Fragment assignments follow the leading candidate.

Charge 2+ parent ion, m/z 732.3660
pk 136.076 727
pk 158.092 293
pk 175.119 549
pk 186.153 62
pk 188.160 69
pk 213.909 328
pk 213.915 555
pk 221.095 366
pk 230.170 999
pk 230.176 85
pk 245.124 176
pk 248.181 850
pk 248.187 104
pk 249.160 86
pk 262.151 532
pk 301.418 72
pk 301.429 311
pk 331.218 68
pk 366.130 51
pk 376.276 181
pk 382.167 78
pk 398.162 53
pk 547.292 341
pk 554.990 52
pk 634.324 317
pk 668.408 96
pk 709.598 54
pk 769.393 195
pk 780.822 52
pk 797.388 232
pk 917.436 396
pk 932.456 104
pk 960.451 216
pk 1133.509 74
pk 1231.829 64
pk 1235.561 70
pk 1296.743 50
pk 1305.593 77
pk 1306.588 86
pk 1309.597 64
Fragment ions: y1 = 175.119 | y2 = 262.151 | y7 = 917.436 | y9 = 1133.509 | b1 = 331.218 | b3 = 547.292 | b4 = 634.324 | b5 = 797.388 | b6 = 960.451 | y1-17 = 158.092 | y2-17 = 245.124 | a5 = 769.393 | a6 = 932.456 | internal DSY = 366.130 | immonium Y = 136.076 | cleaved tag = 230.170
Proposed peptide: (tmt)-TTDSYYLESR, 99%
Modified residues: a TMT 6/10/11-plex tag on the N-terminus
Precursor mass error: +2.2 ppm
Matched intensity: 58%
Cleavages seen: 7 of 9
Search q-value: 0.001
Measured neutral mass: 1462.717 Da

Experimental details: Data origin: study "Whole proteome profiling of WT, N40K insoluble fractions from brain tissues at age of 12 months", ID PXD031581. Species of origin: Mus musculus. Sample conditions: run type: fraction series; material: hippocampus; time: 12 months of age; extract: RIPA-insoluble fraction (8 M urea, 2% SDS); tmt mix: wild type and N40K transgenic; fraction: 28. The digest was prepared with trypsin. Acquired on Q Exactive HF with HCD.